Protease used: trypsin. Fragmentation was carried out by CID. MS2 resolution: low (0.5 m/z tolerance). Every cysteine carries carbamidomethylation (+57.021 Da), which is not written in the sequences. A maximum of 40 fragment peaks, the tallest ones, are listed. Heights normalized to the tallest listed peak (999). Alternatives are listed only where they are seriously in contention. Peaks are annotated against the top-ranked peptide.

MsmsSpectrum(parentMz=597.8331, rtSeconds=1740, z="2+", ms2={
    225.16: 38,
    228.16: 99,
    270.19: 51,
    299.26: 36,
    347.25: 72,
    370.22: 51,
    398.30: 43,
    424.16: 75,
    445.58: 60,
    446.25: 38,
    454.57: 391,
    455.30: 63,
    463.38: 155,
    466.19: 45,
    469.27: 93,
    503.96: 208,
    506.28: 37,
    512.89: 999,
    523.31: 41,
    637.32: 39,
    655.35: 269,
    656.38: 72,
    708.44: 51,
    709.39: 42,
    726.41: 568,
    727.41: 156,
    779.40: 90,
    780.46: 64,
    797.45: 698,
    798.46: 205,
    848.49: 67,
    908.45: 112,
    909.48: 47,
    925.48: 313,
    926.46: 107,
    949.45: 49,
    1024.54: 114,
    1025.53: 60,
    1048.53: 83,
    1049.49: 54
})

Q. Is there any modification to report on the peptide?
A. No modifications to list.

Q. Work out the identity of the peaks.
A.
m/z 347.25: y3 +TVK
m/z 655.35: y6 +NGH
m/z 726.41: y7 +A
m/z 797.45: y8 +A
m/z 925.48: y9 +Q
m/z 463.38: y9²⁺
m/z 1024.54: y10 +V
m/z 512.89: y10²⁺
m/z 270.19: b3 +AVV
m/z 398.30: b4 +Q
m/z 469.27: b5 +A
m/z 848.49: b9
m/z 949.45: b10 +T
m/z 1048.53: b11 +V
m/z 228.16: y2-H2O
m/z 708.44: y7-H2O
m/z 779.40: y8-H2O
m/z 908.45: y9-NH3
m/z 503.96: y10-H2O²⁺
m/z 370.22: a4
m/z 656.38: y6 iso1
m/z 727.41: y7 iso1
m/z 798.46: y8 iso1
m/z 909.48: y9-NH3 iso1
m/z 926.46: y9 iso1
m/z 1025.53: y10 iso1
m/z 1049.49: b11 iso1

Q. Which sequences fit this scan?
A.
  AVVQAANGHTVK - 99%

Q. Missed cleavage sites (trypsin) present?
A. None were missed.

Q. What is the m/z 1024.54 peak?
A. m/z 1024.54: y10, the last 10 residues (VQAANGHTVK), charge 1+.